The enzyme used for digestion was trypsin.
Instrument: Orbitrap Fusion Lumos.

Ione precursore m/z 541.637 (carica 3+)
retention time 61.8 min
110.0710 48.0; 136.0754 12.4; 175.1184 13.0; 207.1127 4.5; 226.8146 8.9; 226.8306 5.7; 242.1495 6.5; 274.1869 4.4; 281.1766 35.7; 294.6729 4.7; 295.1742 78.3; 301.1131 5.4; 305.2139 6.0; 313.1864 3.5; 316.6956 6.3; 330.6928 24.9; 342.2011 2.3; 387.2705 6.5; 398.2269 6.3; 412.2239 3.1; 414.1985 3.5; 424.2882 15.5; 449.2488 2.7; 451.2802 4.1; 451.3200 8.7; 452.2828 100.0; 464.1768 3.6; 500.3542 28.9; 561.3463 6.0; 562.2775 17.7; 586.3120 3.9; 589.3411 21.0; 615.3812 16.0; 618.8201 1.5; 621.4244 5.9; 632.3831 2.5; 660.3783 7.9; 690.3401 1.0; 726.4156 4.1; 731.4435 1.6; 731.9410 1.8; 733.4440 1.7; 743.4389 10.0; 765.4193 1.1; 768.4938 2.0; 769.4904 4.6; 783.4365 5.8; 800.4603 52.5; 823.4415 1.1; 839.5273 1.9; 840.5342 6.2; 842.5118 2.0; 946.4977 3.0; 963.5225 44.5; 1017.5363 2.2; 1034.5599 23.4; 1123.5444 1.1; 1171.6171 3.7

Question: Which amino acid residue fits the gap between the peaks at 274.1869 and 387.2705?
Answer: Gap 113.0836: leucine or isoleucine (L/I), residue mass 113.0841.

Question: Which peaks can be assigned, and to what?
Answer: 175.1184 (y1), 274.1869 (y2), 387.2705 (y3), 500.3542 (y4), 615.3812 (y5), 743.4389 (y6), 800.4603 (y7), 963.5225 (y8), 1034.5599 (y9), 1171.6171 (y10), 586.3120 (y10++), 452.2828 (b1), 589.3411 (b2), 295.1742 (b2++), 660.3783 (b3), 330.6928 (b3++), 823.4415 (b4), 412.2239 (b4++), 1123.5444 (b7), 562.2775 (b7++), 618.8201 (b8++), 726.4156 (y6-NH3), 783.4365 (y7-NH3), 946.4977 (y8-NH3), 1017.5363 (y9-NH3), 424.2882 (a1), 561.3463 (a2), 632.3831 (a3), 301.1131 (int. GQD), 342.2011 (int. DLI), 414.1985 (int. GQDL), 464.1768 (int. YGQD), 110.0710 (H immonium), 136.0754 (Y immonium), 305.2139 (cleaved tag)

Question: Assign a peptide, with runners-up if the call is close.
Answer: [+304.2071]-FHAYGQDLIVR [0.99]

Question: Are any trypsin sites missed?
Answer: No missed sites.